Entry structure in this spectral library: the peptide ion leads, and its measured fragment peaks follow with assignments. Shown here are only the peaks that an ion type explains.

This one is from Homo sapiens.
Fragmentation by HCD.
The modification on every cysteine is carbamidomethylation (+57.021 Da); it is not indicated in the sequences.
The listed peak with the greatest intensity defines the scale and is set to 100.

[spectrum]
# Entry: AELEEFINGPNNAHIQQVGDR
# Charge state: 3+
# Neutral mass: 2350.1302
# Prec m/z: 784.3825
mz | Relative intensity % | ion
173.09 | 23 | a2
175.12 | 20 | y1
201.09 | 55 | b2
212.10 | 26 | int. PN
215.14 | 16 | int. EL-28
243.13 | 30 | int. EL
314.17 | 24 | b3
347.17 | 19 | y3
372.18 | 23 | int. ELE
674.84 | 26 | y12^2+
694.84 | 20 | y13-17^2+
702.35 | 43 | y6
703.35 | 85 | y13^2+
751.86 | 31 | y14-17^2+
760.37 | 100 | y14^2+
808.41 | 15 | y15-17^2+
815.44 | 28 | y7
816.91 | 39 | y15^2+
817.41 | 42 | y15^2+ isotope
881.94 | 15 | y16-17^2+
890.45 | 37 | y16^2+
946.45 | 19 | b8
952.50 | 41 | y8
954.96 | 19 | y17^2+
955.47 | 27 | y17^2+ isotope
1019.50 | 15 | y18^2+
1023.53 | 19 | y9
1137.58 | 14 | y10
1519.73 | 13 | y14
Confidence: 0.99